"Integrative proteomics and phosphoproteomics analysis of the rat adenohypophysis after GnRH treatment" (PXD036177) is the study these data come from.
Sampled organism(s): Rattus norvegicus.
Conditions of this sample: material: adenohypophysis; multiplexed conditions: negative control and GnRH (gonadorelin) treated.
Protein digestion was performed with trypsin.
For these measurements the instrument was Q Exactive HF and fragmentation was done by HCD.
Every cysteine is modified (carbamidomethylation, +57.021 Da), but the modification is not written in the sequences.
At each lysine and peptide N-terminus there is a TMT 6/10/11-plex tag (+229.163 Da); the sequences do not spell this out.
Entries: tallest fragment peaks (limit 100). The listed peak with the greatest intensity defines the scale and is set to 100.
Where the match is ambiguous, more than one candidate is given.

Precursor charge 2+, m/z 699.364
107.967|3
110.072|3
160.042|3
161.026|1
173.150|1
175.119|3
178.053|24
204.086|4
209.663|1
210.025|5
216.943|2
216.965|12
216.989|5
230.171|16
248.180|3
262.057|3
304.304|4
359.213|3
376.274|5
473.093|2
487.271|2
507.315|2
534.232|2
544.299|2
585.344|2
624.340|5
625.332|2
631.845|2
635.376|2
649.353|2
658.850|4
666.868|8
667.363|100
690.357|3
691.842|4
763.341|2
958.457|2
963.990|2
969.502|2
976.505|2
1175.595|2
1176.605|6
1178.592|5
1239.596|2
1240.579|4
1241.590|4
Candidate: EQM[Oxidation]EQMK
Posterior probability: 90%
Chemical formula: C52[13C]8H102N12[15N]2O19S2 | Calculated mass: 1396.7096 Da | Bonds covered: 5 of 6 | Source protein: Similar to XAP-5 protein (Predicted), isoform CRA_a (Fam50a, A6KRQ9) | Species: Rattus norvegicus | Order taken from the database: M3-E4
Peak labels: 667.363 [p-64^2] | 230.171 [cleaved tag] | 376.274 [y1] | 359.213 [b1] | 690.357 [p-18^2] | 635.376 [y3] | 487.271 [b2] | 507.315 [y2] | 763.341 [b4]